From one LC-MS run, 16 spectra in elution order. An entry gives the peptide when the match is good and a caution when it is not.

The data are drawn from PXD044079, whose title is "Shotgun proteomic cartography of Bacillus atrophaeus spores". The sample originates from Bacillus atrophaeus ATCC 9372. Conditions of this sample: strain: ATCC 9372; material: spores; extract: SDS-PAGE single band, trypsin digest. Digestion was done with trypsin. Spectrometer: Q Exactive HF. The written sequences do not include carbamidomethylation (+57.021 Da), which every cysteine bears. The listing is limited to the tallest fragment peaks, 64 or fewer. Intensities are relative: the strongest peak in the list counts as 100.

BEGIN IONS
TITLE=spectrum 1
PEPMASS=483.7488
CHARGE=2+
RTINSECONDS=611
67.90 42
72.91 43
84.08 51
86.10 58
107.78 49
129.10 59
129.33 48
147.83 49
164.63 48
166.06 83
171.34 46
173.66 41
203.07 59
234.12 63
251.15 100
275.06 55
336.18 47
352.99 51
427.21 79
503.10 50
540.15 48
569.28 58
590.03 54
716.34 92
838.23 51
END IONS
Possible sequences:
#1 IHFHGNNK - 0.90
From protein: Diaminopimelate decarboxylase (lysA, A0ABM5LYD0)
Observed mass: 965.483 Da
Order not shown by the fragments: H4-K8
Peak annotations: 569.28 is y5, 716.34 is y6, 427.21 is y7^2, 251.15 is b2, 129.10 is y1-18, 84.08 is Imm-K-17, 86.10 is Imm-L/I

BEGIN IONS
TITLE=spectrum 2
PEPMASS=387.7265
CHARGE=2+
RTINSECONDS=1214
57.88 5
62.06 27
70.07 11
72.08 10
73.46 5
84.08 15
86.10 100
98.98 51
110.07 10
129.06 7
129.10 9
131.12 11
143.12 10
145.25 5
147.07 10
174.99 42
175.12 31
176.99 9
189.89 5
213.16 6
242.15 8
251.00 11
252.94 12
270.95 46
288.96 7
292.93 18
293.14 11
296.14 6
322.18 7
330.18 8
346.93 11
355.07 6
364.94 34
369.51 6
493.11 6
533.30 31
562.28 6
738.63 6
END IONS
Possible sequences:
#1 IQSVTAR - 0.65
#2 anything else - 0.35
Observed mass: 773.438 Da
Peak annotations: 175.12 is y1, 533.30 is y5, 242.15 is b2, 330.18 is y3-17, 322.18 is y6-18^2, 72.08 is Imm-V, 86.10 is Imm-L/I

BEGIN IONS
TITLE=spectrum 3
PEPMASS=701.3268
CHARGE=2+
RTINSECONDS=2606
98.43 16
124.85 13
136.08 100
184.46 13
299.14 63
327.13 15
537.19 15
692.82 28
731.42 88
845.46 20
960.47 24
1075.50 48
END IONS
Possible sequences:
#1 YYDDNPSFRPK - 0.90
From protein: Fructose-1,6-bisphosphatase class 3 (fbp, A0ABN3ZEW6)
Observed mass: 1400.639 Da
Order not shown by the fragments: P6-K11
Peak annotations: 731.42 is y6, 845.46 is y7, 1075.50 is y9, 327.13 is b2, 299.14 is a2, 692.82 is p-17^2, 136.08 is Imm-Y

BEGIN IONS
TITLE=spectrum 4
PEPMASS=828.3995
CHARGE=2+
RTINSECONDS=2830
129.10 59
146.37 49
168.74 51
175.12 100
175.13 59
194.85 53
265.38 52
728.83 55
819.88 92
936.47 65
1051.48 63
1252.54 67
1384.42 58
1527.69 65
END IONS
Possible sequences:
#1 KAGFSNDFVQSHYR - 0.90
From protein: P-type calcium transport ATPase (BATR1942_05620, A0ABN3ZBE9)
Observed mass: 1654.784 Da
Order not shown by the fragments: G3-N6, F8-Y13
Peak annotations: 175.12 is y1, 936.47 is y7, 1051.48 is y8, 728.83 is y12^2, 1527.69 is y13, 819.88 is p-17^2

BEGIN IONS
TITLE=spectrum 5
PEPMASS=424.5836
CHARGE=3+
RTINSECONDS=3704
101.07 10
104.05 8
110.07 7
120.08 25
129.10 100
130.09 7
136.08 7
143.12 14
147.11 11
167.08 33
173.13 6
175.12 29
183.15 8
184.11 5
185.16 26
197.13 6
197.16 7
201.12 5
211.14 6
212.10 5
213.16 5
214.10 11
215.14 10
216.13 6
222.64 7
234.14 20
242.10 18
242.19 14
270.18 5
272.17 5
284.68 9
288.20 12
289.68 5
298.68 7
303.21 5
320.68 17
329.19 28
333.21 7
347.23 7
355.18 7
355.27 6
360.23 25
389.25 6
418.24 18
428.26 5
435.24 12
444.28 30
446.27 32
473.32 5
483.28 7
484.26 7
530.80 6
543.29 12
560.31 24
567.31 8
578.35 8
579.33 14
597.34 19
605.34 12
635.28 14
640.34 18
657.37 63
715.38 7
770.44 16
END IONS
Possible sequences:
#1 IVKDMQLPLSK - 0.95
From protein: Dipeptidase PepV (BATR1942_12795, A0ABN3ZEQ4)
Observed mass: 1270.729 Da
Order not shown by the fragments: I1-V2, K3-Q6
Peak annotations: 147.11 is y1, 234.14 is y2, 347.23 is y3, 444.28 is y4, 222.64 is y4^2, 213.16 is b2, 715.38 is b6, 129.10 is y1-18, 130.09 is y1-17, 216.13 is y2-18, 270.18 is y5-18^2, 185.16 is a2, 101.07 is Imm-Q, 104.05 is Imm-M
Apparently also in the isolation window: QMLKLPNGTIR [z=3] - 175.12 is y1, 288.20 is y2, 389.25 is y3, 446.27 is y4, 560.31 is y5, 657.37 is y6

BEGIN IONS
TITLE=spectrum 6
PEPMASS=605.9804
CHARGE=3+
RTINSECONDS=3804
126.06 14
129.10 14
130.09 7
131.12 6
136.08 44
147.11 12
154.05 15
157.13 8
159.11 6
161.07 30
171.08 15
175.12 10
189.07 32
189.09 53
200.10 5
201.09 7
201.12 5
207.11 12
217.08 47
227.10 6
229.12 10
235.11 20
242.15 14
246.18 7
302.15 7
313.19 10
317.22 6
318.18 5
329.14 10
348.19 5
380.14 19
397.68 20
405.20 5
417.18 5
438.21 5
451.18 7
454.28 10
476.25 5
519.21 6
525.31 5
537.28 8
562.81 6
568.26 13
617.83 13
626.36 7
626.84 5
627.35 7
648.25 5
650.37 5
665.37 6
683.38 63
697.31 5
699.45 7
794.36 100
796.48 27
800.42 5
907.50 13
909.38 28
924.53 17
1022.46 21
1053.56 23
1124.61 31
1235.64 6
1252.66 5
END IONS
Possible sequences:
#1 SEYALQAEQLGTAHAVK - 0.99
From protein: Bifunctional protein GlmU (glmU, A0ABM5M3B8)
Observed mass: 1814.919 Da
Order not shown by the fragments: S1-E2
Peak annotations: 147.11 is y1, 246.18 is y2, 317.22 is y3, 159.11 is y3^2, 454.28 is y4, 525.31 is y5, 626.36 is y6, 683.38 is y7, 796.48 is y8, 924.53 is y9, 1053.56 is y10, 1124.61 is y11, 562.81 is y11^2, 1252.66 is y12, 626.84 is y12^2, 800.42 is y15^2, 217.08 is b2, 380.14 is b3, 451.18 is b4, 129.10 is y1-18, 130.09 is y1-17, 665.37 is y7-18, 907.50 is y9-17, 1235.64 is y12-17, 617.83 is y12-18^2, 189.09 is a2, 200.10 is internal-QA, 201.09 is internal-AE, 207.11 is internal-YA-28, 235.11 is internal-YA, 242.15 is internal-LQ, 313.19 is internal-ALQ, 329.14 is internal-QAE, 348.19 is internal-YAL, 476.25 is internal-YALQ, 136.08 is Imm-Y
Apparently also in the isolation window: GMLDPEYEEK [z=2] - 189.07 is b2, 302.15 is b3, 405.20 is y3, 417.18 is b4, 568.26 is y4, 697.31 is y5, 794.36 is y6, 909.38 is y7, 1022.46 is y8

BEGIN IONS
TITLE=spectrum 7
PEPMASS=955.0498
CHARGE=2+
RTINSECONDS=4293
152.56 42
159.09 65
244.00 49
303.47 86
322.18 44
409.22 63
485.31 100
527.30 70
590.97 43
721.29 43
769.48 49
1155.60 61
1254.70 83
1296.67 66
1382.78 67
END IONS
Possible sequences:
#1 GLAWVKVEQEGVKGPIAK - 0.90
From protein: Aspartate--tRNA(Asp/Asn) ligase (aspS, A0ABM5LZS3)
Observed mass: 1908.085 Da
Order not shown by the fragments: G1-V5, V7-E10, G11-V12, G14-K18
Peak annotations: 485.31 is y5, 769.48 is y8, 1254.70 is y12, 1382.78 is y13, 527.30 is b5, 1296.67 is b12, 159.09 is Imm-W

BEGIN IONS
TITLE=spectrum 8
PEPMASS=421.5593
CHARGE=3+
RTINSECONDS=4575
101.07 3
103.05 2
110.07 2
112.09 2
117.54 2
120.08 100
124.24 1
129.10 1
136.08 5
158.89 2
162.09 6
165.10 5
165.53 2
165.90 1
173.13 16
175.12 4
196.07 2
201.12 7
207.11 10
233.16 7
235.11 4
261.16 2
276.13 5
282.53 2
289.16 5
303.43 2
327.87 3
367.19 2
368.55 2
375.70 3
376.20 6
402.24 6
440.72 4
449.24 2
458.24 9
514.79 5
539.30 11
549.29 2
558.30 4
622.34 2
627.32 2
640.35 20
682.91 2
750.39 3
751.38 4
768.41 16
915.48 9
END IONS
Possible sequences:
#1 FSLFQTHLNR - 0.99
From protein: RNA 2',3'-cyclic phosphodiesterase (BATR1942_12785, A0ABN3ZGZ5)
Observed mass: 1261.656 Da
Order not shown by the fragments: none
Peak annotations: 175.12 is y1, 289.16 is y2, 402.24 is y3, 539.30 is y4, 640.35 is y5, 768.41 is y6, 915.48 is y7, 458.24 is y7^2, 514.79 is y8^2, 558.30 is y9^2, 235.11 is b2, 622.34 is y5-18, 750.39 is y6-18, 751.38 is y6-17, 375.70 is y6-18^2, 376.20 is y6-17^2, 449.24 is y7-18^2, 549.29 is y9-18^2, 207.11 is a2, 173.13 is internal-SL-28, 201.12 is internal-SL, 233.16 is internal-LF-28, 261.16 is internal-LF, 276.13 is internal-FQ, 101.07 is Imm-Q, 110.07 is Imm-H, 112.09 is Imm-R-17, 120.08 is Imm-F

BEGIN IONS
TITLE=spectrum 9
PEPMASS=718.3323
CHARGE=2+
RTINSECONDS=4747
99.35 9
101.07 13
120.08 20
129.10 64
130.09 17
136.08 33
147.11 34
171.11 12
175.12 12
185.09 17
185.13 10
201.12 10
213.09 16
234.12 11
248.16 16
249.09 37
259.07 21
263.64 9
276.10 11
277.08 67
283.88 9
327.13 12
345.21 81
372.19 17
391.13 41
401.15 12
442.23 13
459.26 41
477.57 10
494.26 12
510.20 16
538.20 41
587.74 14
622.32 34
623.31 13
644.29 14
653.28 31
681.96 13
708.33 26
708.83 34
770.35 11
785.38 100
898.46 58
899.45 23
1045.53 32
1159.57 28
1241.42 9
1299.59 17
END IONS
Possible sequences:
#1 M(+15.99)ENFIYYNPTK - 0.99
From protein: YugK (BATR1942_13525, A0ABM5M0D3)
Observed mass: 1434.650 Da
Order not shown by the fragments: M1-E2
Peak annotations: 147.11 is y1, 248.16 is y2, 345.21 is y3, 459.26 is y4, 622.32 is y5, 785.38 is y6, 898.46 is y7, 1045.53 is y8, 1159.57 is y9, 277.08 is b2, 391.13 is b3, 538.20 is b4, 129.10 is y1-18, 130.09 is y1-17, 442.23 is y4-17, 213.09 is b2-64, 259.07 is b2-18, 327.13 is b3-64, 249.09 is a2, 510.20 is a4, 120.08 is Imm-F, 136.08 is Imm-Y

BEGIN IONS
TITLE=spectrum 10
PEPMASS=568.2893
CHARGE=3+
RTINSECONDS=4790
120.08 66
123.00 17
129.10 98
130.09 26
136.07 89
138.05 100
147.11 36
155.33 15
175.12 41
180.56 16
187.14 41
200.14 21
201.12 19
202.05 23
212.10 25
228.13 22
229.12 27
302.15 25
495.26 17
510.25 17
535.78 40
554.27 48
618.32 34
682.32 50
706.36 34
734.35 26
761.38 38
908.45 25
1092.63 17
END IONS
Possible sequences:
#1 GTTKPFEFIGAPYM(+15.99)K - 0.90
From protein: DUF1343 domain-containing protein (BATR1942_19465, A0ABM5M3P3)
Observed mass: 1701.846 Da
Order not shown by the fragments: G1-E7, G10-A11, P12-M14
Peak annotations: 147.11 is y1, 554.27 is y4, 682.32 is y6, 761.38 is b7, 908.45 is b8, 129.10 is y1-18, 130.09 is y1-17, 618.32 is y6-64, 120.08 is Imm-F, 136.07 is Imm-Y

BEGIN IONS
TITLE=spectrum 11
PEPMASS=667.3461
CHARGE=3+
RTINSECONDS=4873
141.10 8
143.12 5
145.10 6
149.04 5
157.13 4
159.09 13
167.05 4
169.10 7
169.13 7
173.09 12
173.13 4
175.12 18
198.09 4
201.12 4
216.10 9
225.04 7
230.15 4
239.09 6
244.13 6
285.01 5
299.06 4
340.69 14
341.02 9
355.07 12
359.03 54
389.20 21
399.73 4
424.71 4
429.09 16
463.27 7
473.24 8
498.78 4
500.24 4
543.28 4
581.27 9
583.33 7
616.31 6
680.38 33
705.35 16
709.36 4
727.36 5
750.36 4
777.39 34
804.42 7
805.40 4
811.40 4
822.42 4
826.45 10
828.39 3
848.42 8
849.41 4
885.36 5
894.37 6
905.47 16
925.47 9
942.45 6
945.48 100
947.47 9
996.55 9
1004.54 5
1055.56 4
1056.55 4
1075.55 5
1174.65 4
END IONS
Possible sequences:
#1 TAAQQLNTNIPAPVQYDR - 0.99
From protein: NADPH dehydrogenase (namA, A0ABM5LYM7)
Observed mass: 1999.016 Da
Order not shown by the fragments: T1-A2, L6-N7, T8-N9, P13-V14, Q15-D17
Peak annotations: 175.12 is y1, 581.27 is y4, 777.39 is y6, 389.20 is y6^2, 848.42 is y7, 424.71 is y7^2, 945.48 is y8, 473.24 is y8^2, 173.09 is b2, 244.13 is b3, 500.24 is b5, 727.36 is b7, 942.45 is b9, 709.36 is b7-18, 145.10 is a2, 141.10 is internal-PA-28, 169.10 is internal-PA, 198.09 is internal-NT-18, 216.10 is internal-NT

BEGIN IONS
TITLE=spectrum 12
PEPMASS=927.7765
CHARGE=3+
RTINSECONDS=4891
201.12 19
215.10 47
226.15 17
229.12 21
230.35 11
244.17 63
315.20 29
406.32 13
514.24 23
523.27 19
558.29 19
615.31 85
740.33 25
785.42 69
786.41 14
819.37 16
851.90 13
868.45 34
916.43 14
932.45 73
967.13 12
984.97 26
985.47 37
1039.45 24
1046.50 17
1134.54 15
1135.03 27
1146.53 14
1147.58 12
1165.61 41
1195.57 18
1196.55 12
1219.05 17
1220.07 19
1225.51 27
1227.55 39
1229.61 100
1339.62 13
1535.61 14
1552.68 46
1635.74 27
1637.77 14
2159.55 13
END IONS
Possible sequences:
#1 VDIGEGQNPHVNYEPSIM(+15.99)GGLNEAPK - 0.90
From protein: Catalase (BATR1942_17275, A0ABM5M2Q5)
Observed mass: 2780.308 Da
Order not shown by the fragments: V1-D2, G4-E5, G6-N8, P9-V11, N12-E14, P15-S16, G19-L21, N22-E23, P25-K26
Peak annotations: 244.17 is y2, 315.20 is y3, 558.29 is y5, 785.42 is y8, 932.45 is y9, 523.27 is y10^2, 1229.61 is y12, 615.31 is y12^2, 1635.74 is y15, 984.97 is y18^2, 1134.54 is y21^2, 1227.55 is y23^2, 215.10 is b2, 514.24 is b5, 1552.68 is b14, 226.15 is y2-18, 868.45 is y9-64, 1165.61 is y12-64, 1195.57 is y23-64^2, 1219.05 is y23-17^2, 916.43 is b17-18^2, 201.12 is internal-SI, 229.12 is internal-DI, 740.33 is internal-PHVNYE, 985.47 is y18^2 isotope, 1135.03 is y21^2 isotope

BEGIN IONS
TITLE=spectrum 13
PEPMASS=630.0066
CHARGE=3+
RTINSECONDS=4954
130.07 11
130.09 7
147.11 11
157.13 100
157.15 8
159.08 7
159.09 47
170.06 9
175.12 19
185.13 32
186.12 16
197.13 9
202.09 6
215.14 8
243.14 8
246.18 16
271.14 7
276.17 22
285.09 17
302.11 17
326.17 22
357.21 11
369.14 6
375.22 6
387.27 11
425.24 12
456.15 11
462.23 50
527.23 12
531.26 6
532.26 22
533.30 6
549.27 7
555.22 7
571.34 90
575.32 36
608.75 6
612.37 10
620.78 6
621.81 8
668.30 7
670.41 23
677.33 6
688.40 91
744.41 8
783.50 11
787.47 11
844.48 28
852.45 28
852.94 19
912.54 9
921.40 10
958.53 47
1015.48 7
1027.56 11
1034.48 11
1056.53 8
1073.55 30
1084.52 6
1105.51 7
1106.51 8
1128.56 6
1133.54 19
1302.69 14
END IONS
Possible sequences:
#1 AISEGKFQDEIVPVEVK - 0.99
From protein: acetyl-CoA C-acyltransferase (BATR1942_14335, A0ABM5M0X5)
Observed mass: 1886.998 Da
Order not shown by the fragments: A1-I2, S3-E4, G5-K6, F7-Q8, P13-V14
Peak annotations: 147.11 is y1, 246.18 is y2, 375.22 is y3, 571.34 is y5, 670.41 is y6, 783.50 is y7, 912.54 is y8, 1027.56 is y9, 1302.69 is y11, 744.41 is y13^2, 852.45 is y15^2, 185.13 is b2, 1105.51 is b10, 130.09 is y1-17, 357.21 is y3-18, 157.13 is a2, 326.17 is internal-PVE, 425.24 is internal-VPVE, 1106.51 is b10 isotope
Apparently also in the isolation window: WDNGVLIGETR [z=2] - 175.12 is y1, 276.17 is y2, 302.11 is b2, 462.23 is y4, 575.32 is y5, 688.40 is y6, 787.47 is y7, 844.48 is y8, 958.53 is y9, 1073.55 is y10

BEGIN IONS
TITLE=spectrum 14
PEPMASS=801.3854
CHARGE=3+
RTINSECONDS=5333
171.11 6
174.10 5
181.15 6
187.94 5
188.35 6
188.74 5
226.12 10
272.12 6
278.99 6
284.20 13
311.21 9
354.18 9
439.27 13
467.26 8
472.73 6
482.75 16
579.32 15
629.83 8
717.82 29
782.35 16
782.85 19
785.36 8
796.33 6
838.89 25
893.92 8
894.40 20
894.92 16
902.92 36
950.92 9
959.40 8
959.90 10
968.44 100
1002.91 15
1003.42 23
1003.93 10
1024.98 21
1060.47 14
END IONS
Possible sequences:
#1 GAGPAIMQLEPEEDNRDGYAIR - 0.90
From protein: Activator of nitric oxide reductase (BATR1942_08360, A0ABM5LXD0)
Observed mass: 2401.134 Da
Order not shown by the fragments: G1-A5, P11-D14, N15-D17, G18-R22
Peak annotations: 579.32 is y5, 482.75 is y8^2, 717.82 is y12^2, 782.35 is y13^2, 838.89 is y14^2, 902.92 is y15^2, 968.44 is y16^2, 1024.98 is y17^2, 354.18 is b5, 467.26 is b6, 893.92 is y15-18^2, 894.40 is y15-17^2, 439.27 is a6, 226.12 is internal-AGP, 782.85 is y13^2 isotope

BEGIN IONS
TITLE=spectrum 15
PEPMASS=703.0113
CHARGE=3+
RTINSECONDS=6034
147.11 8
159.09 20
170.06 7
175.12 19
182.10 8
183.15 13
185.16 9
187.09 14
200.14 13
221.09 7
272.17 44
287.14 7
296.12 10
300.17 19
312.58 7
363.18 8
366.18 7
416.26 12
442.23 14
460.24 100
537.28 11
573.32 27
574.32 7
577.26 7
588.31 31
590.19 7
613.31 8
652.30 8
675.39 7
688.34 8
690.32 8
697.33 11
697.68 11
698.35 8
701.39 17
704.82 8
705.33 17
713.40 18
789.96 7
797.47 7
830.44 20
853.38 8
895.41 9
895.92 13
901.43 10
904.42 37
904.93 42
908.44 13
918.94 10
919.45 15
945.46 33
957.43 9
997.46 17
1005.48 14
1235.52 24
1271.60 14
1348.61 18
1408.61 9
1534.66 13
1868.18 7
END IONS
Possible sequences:
#1 IWGGTALHDTFGYDIPSEK - 0.99
From protein: Mannose-6-phosphate isomerase (BATR1942_15780, A0ABM5M1M9)
Observed mass: 2106.012 Da
Order not shown by the fragments: G3-L7, D9-F11, G12-Y13, S17-E18
Peak annotations: 147.11 is y1, 363.18 is y3, 460.24 is y4, 573.32 is y5, 688.34 is y6, 908.44 is y8, 1271.60 is y11, 704.82 is y12^2, 904.42 is y17^2, 997.46 is y18^2, 300.17 is b2, 442.23 is y4-18, 895.41 is y17-18^2, 895.92 is y17-17^2, 272.17 is a2, 697.33 is p-17^3, 221.09 is internal-GY, 287.14 is internal-GGTA, 159.09 is Imm-W

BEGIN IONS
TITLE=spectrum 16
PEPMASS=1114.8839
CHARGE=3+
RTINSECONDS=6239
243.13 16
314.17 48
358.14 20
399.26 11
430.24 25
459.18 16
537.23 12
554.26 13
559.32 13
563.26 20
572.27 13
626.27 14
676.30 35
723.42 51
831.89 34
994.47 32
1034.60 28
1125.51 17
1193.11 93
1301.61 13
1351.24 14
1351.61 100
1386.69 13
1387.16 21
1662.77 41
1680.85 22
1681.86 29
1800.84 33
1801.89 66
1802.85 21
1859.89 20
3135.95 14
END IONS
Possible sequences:
#1 NNETLAVTDPPKGFPVPTLPEMPNEHSPGTR - 0.90
From protein: CotJC protein (BATR1942_10415, A0ABM5LYM1)
Observed mass: 3341.630 Da
Order not shown by the fragments: N1-E3, A6-D9, P10-V16, P17-L19, P20-E21, P23-S27, P28-R31
Peak annotations: 430.24 is y4, 994.47 is y9, 1125.51 is y10, 563.26 is y10^2, 1351.61 is y12, 676.30 is y12^2, 1662.77 is y15, 831.89 is y15^2, 1193.11 is y22^2, 358.14 is b3, 459.18 is b4, 572.27 is b5, 1680.85 is b16, 554.26 is b5-18, 626.27 is b6-17, 1681.86 is b16 isotope